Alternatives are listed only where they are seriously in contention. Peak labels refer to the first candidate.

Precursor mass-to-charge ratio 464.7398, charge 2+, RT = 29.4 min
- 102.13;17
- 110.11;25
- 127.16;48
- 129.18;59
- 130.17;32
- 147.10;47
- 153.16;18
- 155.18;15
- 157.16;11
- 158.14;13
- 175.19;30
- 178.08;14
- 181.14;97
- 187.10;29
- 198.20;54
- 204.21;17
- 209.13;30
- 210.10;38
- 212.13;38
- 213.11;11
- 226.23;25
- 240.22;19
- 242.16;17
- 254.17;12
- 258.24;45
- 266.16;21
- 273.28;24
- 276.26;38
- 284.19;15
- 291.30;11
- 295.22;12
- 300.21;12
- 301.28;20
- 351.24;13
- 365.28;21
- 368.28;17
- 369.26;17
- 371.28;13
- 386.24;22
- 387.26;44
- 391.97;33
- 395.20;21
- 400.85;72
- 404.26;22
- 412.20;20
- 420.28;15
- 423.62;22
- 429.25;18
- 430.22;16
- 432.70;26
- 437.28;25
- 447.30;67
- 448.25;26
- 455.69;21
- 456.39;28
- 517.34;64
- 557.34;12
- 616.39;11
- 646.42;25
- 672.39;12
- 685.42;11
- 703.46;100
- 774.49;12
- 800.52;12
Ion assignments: 147.10 -> y1 +K, 276.26 -> y2 +E, 404.26 -> y3 +Q, 517.34 -> y4 +L, 646.42 -> y5 +E, 703.46 -> y6 +G, 774.49 -> y7 +A, 155.18 -> b1 +(+26)-Q, 226.23 -> b2 +A, 412.20 -> b4 +GE, 129.18 -> y1-H2O, 685.42 -> y6-H2O, 209.13 -> b2-NH3, 266.16 -> b3-NH3, 395.20 -> b4-NH3, 127.16 -> a1, 198.20 -> a2, 455.69 -> precursor-H2O²⁺
Peptide candidates:
  (+26)-QAGELQEK (85%)
Modified residues: an acetaldehyde adduct on the N-terminus
Matched intensity: 36%
Bond coverage: 7 of 7
Precursor neutral mass: 927.465 Da
Order taken from the database: none

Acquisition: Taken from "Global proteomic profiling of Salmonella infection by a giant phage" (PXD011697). Conditions of this sample: organism: Salmonella enterica serovar Typhimurium; material: cells; medium: M9CA medium with glucose. The protease used was trypsin. Spectra from Orbitrap Fusion Lumos. Fragment masses are of low resolution, good to about 0.5 m/z.